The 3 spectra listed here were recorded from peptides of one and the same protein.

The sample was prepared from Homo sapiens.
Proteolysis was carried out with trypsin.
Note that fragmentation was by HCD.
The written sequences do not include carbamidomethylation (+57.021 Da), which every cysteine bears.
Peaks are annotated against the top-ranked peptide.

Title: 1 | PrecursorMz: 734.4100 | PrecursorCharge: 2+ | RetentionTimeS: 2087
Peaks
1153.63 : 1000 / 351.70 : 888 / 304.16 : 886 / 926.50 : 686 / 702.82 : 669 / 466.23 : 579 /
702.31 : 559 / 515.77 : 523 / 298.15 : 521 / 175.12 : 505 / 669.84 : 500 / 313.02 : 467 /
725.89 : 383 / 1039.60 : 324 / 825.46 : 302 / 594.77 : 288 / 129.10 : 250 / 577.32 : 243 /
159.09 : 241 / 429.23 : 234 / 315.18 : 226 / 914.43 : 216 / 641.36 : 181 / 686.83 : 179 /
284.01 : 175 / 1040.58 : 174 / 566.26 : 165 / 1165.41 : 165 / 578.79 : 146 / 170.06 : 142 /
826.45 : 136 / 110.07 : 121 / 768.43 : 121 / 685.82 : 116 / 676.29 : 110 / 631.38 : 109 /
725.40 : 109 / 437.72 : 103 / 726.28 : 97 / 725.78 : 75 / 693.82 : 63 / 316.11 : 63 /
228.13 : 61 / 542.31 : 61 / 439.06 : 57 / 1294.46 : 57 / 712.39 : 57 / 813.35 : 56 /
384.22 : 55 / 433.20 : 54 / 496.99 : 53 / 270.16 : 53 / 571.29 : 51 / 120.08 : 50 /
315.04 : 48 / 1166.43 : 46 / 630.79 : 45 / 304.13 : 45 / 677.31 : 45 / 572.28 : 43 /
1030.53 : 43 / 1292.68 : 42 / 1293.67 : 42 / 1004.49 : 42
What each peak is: y1 (175.12), y2 (304.16), y5 (631.38), y6 (768.43), y7 (825.46), y8 (926.50), y9 (1039.60), y10 (1153.63), y10 2+ (577.32), y11 2+ (641.36), b2 (315.18), b3 (429.23), b4 (542.31), b2-NH3 (298.15), prec-H2O 2+ (725.40), prec-NH3 2+ (725.89), internal NI (228.13), imm. H (110.07), imm. W (159.09)
Possible identities:
1) WKNITGHTLLER | 99%

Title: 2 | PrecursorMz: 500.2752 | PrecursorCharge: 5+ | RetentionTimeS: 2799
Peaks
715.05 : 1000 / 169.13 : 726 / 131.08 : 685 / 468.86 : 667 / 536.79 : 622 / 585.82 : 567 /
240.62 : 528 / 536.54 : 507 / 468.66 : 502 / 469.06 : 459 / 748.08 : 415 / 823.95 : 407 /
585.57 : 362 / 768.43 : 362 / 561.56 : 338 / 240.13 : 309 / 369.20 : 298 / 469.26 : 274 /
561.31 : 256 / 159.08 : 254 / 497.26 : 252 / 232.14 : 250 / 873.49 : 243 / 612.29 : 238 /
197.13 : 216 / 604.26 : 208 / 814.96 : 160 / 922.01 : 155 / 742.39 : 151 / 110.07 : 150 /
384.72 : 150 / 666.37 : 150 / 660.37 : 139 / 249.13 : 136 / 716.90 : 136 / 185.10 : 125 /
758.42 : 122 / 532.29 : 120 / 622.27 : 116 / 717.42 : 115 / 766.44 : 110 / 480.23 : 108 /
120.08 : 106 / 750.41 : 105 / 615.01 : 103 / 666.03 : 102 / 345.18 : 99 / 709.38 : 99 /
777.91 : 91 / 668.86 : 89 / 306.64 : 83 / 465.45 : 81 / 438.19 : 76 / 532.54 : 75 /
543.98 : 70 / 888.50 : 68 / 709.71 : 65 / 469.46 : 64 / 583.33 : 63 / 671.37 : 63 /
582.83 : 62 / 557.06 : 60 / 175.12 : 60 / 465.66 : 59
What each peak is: y1 (175.12), y2 (232.14), y3 (369.20), y3 2+ (185.10), y4 (497.26), y4 2+ (249.13), y5 (612.29), y5 2+ (306.64), y10 2+ (582.83), y12 2+ (668.86), y13 2+ (742.39), y14 2+ (777.91), y18 3+ (666.03), y19 3+ (715.05), y20 3+ (748.08), y21 5+ (468.66), b2 (159.08), y4-NH3 (480.23), y4-NH3 2+ (240.62), a2 (131.08), imm. H (110.07), imm. F (120.08), y21 5+ 13C (468.86), y21 5+ 13C2 (469.06), y21 5+ 13C3 (469.26), y10 2+ 13C (583.33), y18 3+ 13C (666.37)
Possible identities:
1) SAPVFTRALAFGDRIALVDQHGR | 99%

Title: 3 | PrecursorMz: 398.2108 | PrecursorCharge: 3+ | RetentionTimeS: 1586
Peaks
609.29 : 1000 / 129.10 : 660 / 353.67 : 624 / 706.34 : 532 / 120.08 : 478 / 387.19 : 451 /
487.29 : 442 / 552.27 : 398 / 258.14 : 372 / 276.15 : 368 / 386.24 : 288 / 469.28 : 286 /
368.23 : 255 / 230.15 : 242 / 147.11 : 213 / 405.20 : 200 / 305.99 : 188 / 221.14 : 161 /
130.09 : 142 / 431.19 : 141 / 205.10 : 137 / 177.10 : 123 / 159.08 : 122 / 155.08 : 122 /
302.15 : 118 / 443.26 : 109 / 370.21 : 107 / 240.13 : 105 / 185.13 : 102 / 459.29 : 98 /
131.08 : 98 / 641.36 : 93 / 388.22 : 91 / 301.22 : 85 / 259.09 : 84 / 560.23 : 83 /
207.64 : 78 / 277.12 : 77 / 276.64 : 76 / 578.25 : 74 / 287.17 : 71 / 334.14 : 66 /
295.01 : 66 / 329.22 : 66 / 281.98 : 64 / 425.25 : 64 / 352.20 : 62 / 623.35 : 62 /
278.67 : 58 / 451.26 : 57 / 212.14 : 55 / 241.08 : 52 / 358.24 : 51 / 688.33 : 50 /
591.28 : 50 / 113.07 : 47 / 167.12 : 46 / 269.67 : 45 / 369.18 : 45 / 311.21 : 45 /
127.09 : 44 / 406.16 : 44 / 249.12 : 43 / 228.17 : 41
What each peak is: y1 (147.11), y2 (276.15), y3 (405.20), y4 (552.27), y4 2+ (276.64), y5 (609.29), y6 (706.34), y6 2+ (353.67), b2 (159.08), b3 (287.17), b4 (386.24), b5 (487.29), b7 (641.36), y1-H2O (129.10), y1-NH3 (130.09), y2-H2O (258.14), y3-H2O (387.19), y5-H2O (591.28), y6-H2O (688.33), b4-H2O (368.23), b5-H2O (469.28), b7-H2O (623.35), a2 (131.08), a4 (358.24), a5 (459.29), internal PG-CO (127.09), internal PG (155.08), internal GF-CO (177.10), internal GF (205.10), internal TK-H2O (212.14), internal KV (228.17), internal TK (230.15), internal EE-H2O (241.08), internal FE-CO (249.12), internal EE (259.09), internal FE (277.12), internal PGF (302.15), internal TKV-H2O (311.21), internal TKV (329.22), internal GFE (334.14), internal PGFE (431.19), internal PGFEE (560.23), imm. F (120.08)
Possible identities:
1) GTKVTPGFEEK | 99%

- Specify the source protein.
  Malonate--CoA ligase ACSF3, mitochondrial (ACSF3, Q4G176).

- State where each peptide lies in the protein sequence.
  SAPVFTRALAFGDRIALVDQHGR (43-65), WKNITGHTLLER (343-354), GTKVTPGFEEK (411-421).

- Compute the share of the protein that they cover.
  That is 46 of 576 residues, so 8%.